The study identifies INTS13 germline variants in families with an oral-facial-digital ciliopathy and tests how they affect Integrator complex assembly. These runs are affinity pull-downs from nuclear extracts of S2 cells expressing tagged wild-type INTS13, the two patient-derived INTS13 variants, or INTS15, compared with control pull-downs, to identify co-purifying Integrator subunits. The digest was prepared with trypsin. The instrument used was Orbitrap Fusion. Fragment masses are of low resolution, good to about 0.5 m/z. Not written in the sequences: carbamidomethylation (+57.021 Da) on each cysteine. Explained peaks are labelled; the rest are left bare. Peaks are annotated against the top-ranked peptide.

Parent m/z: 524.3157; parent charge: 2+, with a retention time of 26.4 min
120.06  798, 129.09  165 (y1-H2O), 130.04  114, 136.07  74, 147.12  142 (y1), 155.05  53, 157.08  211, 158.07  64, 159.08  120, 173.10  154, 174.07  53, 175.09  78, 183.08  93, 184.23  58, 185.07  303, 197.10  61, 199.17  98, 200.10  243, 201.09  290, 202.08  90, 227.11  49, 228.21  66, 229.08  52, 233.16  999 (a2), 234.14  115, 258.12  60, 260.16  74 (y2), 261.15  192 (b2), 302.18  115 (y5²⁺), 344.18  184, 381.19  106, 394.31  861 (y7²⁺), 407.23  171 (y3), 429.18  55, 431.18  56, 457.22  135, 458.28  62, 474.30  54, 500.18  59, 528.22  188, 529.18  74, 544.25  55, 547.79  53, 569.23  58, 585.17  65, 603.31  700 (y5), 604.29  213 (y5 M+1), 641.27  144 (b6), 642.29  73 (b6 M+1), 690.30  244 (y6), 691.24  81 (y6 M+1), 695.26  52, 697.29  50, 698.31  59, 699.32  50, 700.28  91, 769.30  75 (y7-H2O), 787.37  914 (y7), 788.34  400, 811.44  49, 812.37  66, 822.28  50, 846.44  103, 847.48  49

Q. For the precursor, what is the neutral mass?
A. Result 1046.617 Da; calc: (m/z − 1.00728) × 2.

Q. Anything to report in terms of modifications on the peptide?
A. No, nothing to report.

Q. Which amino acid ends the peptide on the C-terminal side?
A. Lysine, written K.

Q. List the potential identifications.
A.
#1 FLPSPVFIK, 0.99

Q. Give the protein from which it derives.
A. Cullin 3, isoform F (Cul3, Q8IP45, Drosophila melanogaster), residues 900 to 908; number of other genes with the same peptide: 1.